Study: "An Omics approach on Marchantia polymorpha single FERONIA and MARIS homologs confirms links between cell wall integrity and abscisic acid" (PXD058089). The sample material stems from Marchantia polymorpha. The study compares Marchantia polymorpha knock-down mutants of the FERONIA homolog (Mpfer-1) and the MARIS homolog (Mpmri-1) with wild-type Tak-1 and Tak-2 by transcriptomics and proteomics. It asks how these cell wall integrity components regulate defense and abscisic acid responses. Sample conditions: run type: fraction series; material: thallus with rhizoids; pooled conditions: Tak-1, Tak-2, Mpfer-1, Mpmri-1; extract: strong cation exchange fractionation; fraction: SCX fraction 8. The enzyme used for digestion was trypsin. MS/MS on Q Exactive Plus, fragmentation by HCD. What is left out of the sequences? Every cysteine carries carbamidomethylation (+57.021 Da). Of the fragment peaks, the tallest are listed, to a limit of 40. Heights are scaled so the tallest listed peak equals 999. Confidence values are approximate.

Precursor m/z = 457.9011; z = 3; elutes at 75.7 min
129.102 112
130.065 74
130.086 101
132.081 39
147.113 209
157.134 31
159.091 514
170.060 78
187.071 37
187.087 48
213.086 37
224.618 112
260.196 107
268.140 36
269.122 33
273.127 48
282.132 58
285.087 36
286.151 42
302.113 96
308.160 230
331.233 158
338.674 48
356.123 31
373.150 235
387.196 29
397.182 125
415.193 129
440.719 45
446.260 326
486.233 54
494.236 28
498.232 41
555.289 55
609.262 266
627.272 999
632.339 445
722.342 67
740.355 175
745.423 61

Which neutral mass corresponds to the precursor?
Computed: 1370.681 Da. Method: (m/z − 1.00728) × 3.

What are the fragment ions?
y1-H2O = 129.102; y1-NH3 = 130.086; y1 = 147.113; imm W = 159.091; DA internal = 187.071; PD internal = 213.086; y2 = 260.196; b2-H2O = 268.140; b2-NH3 = 269.122; b2 = 286.151; WD internal = 302.113; y5-NH3++ = 308.160; y3 = 331.233; WDA internal = 373.150; a3 = 387.196; b3-H2O = 397.182; b3 = 415.193; y4 = 446.260; IWDA internal = 486.233; b4-H2O = 494.236; REPD internal = 498.232; b5-H2O = 609.262; b5 = 627.272; y5 = 632.339; b6-H2O = 722.342; b6 = 740.355; y6 = 745.423

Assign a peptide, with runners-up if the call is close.
EREPDIWDAIK [99%]